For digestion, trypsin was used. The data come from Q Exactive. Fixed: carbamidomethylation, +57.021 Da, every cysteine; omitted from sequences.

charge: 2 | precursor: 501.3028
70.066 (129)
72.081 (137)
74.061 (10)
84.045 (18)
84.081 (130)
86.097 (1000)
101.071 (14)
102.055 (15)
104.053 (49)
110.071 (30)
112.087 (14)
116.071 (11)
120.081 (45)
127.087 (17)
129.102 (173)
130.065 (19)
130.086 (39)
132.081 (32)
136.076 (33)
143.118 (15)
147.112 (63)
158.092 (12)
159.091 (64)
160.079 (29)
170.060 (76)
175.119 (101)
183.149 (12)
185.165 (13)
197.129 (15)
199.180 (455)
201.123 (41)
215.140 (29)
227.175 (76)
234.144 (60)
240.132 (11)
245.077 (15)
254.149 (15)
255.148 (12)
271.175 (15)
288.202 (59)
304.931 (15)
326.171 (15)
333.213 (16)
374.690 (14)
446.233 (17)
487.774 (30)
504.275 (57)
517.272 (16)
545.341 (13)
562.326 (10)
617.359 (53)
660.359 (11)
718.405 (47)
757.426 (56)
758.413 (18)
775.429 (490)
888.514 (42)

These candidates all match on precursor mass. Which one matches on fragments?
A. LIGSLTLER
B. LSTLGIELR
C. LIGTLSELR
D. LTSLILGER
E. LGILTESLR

C. Matched b and y ion counts: 5 for A, 4 for B, 8 for C, 3 for D and 5 for E.

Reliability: 0.99
Fragment ions: 74.061 -> T immonium; 84.045 -> E-H2O immonium; 86.097 -> L/I immonium; 102.055 -> E immonium; 112.087 -> R-NH3 immonium; 158.092 -> y1-NH3; 175.119 -> y1; 197.129 -> int(TL-H2O); 199.180 -> a2; 201.123 -> int(LS); 215.140 -> int(TL); 227.175 -> b2; 271.175 -> y2-NH3; 288.202 -> y2; 504.275 -> y4; 617.359 -> y5; 718.405 -> y6; 757.426 -> y7-H2O; 775.429 -> y7; 888.514 -> y8